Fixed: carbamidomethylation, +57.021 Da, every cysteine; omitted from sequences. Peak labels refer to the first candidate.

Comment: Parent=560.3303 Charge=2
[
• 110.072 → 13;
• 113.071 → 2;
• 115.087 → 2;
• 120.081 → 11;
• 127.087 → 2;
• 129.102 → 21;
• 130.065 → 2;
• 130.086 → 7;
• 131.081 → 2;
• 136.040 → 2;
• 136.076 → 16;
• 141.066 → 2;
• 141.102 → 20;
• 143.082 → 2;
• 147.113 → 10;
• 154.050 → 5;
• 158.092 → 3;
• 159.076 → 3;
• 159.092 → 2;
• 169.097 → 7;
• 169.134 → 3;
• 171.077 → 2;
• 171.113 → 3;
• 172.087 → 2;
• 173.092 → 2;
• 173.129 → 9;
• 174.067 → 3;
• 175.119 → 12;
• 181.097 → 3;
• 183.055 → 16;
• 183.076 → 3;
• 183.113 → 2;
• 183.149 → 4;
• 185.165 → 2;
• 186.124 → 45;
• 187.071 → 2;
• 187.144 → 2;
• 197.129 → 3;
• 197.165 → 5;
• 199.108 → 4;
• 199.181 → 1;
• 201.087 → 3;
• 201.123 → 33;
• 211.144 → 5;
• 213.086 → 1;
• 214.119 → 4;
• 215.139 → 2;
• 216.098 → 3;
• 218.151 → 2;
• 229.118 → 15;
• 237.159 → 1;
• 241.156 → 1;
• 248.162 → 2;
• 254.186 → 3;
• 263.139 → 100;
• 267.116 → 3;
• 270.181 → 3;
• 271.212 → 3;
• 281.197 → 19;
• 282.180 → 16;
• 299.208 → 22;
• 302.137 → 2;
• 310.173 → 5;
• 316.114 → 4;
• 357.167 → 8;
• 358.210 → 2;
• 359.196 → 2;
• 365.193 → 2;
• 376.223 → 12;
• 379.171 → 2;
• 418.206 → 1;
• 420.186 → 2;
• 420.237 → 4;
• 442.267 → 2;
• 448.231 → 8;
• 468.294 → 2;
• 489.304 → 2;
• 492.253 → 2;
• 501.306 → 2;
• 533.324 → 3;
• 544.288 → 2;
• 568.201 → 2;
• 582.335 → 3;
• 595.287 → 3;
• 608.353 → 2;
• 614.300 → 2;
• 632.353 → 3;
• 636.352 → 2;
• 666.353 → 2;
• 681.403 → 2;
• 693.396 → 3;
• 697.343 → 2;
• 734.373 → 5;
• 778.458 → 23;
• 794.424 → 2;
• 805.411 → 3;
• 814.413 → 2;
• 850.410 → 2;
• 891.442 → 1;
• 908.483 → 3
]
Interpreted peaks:
mz,ion
147.113,y1
218.151,y2
468.294,y4
582.335,y5
681.403,y6
778.458,y7
229.118,b2
129.102,y1-H2O
130.086,y1-NH3
201.123,a2
110.072,imm(H)
Proposed peptide: DIIPVNHIAK [firm]
Modifications: none | Formula: C51H86N14O14 | Theoretical neutral mass: 1118.6448 Da | Intensity explained: 21% | Backbone bonds with an ion: 7 of 9 | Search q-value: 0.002 | Source protein: LanC-like protein 2 (LOC118267121, A0A2H1W9F7) | Protein's organism: Spodoptera frugiperda | Precursor neutral mass: 1118.646 Da | Order not shown by the fragments: D1-I2, H7-I8

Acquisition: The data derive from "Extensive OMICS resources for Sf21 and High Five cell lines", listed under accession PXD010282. Species listed for the study: Spodoptera frugiperda and Trichoplusia ni. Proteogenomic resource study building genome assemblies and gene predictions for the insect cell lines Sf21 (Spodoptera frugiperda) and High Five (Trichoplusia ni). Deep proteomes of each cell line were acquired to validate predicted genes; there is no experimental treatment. Sample conditions: strain: Sf21; material: cells; extract: tryptic peptides, high pH reversed-phase prefractionated; method: MaxQuant Andromeda peak list, HCD FTMS. Cleaved with trypsin. The software merged each recognised isotope cluster into one peak at charge 1.